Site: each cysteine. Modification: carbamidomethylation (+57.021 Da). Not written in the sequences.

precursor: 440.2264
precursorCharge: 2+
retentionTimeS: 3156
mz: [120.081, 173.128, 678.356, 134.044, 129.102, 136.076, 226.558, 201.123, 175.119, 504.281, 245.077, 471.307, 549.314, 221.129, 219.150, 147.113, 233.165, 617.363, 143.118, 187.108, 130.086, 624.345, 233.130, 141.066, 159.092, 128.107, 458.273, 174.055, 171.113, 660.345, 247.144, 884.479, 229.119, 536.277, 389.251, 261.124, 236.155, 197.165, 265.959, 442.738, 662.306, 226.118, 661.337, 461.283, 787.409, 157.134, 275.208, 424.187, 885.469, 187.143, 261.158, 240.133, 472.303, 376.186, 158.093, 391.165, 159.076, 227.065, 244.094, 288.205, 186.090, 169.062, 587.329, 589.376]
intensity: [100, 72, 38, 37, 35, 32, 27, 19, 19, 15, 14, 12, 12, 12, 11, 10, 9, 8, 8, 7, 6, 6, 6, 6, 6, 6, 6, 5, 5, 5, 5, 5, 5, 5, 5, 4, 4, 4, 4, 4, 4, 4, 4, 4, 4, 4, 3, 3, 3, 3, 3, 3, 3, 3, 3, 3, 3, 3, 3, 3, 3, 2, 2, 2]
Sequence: KFIDIED (confidence 0.45)
Measured neutral mass: 878.438 Da
Annotated peaks:
mz,ion
120.081,immonium F
134.044,y1
504.281,b4
245.077,y2-H2O
617.363,b5
389.251,b3
376.186,int FID

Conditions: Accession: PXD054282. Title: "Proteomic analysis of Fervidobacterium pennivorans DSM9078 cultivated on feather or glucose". Organism: Fervidobacterium pennivorans DSM 9078. Experimental condition: strain: DSM 9078; genome: CP003260. The digesting enzyme was trypsin. Mass spectrometer: Orbitrap Exploris 480.